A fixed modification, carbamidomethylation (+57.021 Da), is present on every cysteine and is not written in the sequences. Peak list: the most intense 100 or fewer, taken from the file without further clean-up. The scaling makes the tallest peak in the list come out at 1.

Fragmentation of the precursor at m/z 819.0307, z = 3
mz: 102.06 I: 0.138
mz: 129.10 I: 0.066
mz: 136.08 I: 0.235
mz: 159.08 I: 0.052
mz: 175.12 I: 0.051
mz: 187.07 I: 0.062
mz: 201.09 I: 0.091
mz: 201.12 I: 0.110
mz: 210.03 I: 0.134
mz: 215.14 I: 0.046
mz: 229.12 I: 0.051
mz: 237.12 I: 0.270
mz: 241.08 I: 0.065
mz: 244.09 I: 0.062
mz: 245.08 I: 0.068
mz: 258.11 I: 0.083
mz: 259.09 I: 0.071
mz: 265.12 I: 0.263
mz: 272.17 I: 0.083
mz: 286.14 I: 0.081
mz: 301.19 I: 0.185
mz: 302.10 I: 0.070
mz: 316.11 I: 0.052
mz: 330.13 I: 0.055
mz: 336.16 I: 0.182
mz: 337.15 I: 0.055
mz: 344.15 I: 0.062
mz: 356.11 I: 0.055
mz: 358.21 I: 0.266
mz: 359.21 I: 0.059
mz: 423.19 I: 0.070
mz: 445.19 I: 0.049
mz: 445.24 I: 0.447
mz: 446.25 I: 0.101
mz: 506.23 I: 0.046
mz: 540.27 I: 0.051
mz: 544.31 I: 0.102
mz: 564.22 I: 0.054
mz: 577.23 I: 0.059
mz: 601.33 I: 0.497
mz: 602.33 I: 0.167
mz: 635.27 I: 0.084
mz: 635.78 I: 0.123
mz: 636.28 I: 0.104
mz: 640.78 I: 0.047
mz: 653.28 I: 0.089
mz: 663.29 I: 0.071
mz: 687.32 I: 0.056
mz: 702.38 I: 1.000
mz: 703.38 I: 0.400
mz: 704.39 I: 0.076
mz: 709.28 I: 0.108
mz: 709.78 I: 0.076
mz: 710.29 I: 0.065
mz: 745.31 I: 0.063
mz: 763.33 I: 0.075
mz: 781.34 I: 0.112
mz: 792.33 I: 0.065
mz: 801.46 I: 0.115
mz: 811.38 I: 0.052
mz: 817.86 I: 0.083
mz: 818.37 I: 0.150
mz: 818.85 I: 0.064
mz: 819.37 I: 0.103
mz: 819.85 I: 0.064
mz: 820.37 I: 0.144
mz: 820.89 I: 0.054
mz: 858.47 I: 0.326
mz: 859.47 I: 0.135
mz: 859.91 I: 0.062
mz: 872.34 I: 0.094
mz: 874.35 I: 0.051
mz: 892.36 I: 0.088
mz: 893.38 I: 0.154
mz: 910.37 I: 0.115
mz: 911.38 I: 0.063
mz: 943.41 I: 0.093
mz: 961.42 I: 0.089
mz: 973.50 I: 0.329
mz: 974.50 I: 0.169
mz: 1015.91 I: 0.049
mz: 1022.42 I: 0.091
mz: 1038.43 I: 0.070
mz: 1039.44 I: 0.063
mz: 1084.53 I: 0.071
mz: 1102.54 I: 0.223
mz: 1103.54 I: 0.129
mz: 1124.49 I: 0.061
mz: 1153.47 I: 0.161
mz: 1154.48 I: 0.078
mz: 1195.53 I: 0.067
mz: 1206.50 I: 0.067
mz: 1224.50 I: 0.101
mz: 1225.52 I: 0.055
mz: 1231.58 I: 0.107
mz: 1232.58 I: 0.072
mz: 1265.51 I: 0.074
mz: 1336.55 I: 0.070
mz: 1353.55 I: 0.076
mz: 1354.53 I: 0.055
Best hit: TYASTEQEQDAEEN(+0.98)GVTGVSGPGK (high, 99%)
Mods: deamidation on N14
Chemical formula: C100H155N27O45
Cleavages seen: 18 of 23
Neutral mass: 2454.070 Da
Order not shown by the fragments: T1-Y2, T5-E6, G15-V16, P22-K24
Marked peaks: 301.19 (y3+) | 358.21 (y4+) | 445.24 (y5+) | 544.31 (y6+) | 601.33 (y7+) | 702.38 (y8+) | 858.47 (y10+) | 973.50 (y11+) | 1102.54 (y12+) | 1231.58 (y13+) | 265.12 (b2+) | 336.16 (b3+) | 423.19 (b4+) | 653.28 (b6+) | 781.34 (b7+) | 910.37 (b8+) | 1038.43 (b9+) | 1153.47 (b10+) | 1224.50 (b11+) | 1353.55 (b12+) | 129.10 (y1-H2O+) | 1084.53 (y12-H2O+) | 506.23 (b5-H2O+) | 635.27 (b6-H2O+) | 763.33 (b7-H2O+) | 892.36 (b8-H2O+) | 1206.50 (b11-H2O+) | 237.12 (a2+) | 159.08 (int. AS) | 187.07 (int. DA) | 201.09 (int. AE) | 201.12 (int. VT) | 241.08 (int. EE-H2O) | 244.09 (int. QD) | 245.08 (int. EN(+0.98)) | 258.11 (int. EQ) | 259.09 (int. EE) | 302.10 (int. EN(+0.98)G) | 102.06 (E immonium) | 136.08 (Y immonium) | 359.21 (y4+ M+1) | 446.25 (y5+ M+1) | 602.33 (y7+ M+1) | 703.38 (y8+ M+1) | 704.39 (y8+ M+2) | 859.47 (y10+ M+1) | 911.38 (b8+ M+1) | 974.50 (y11+ M+1) | 1039.44 (b9+ M+1) | 1103.54 (y12+ M+1) | 1154.48 (b10+ M+1) | 1232.58 (y13+ M+1)

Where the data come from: The sample under study is from Homo sapiens. The peptides come from proteins digested with trypsin. Fragmentation type: HCD.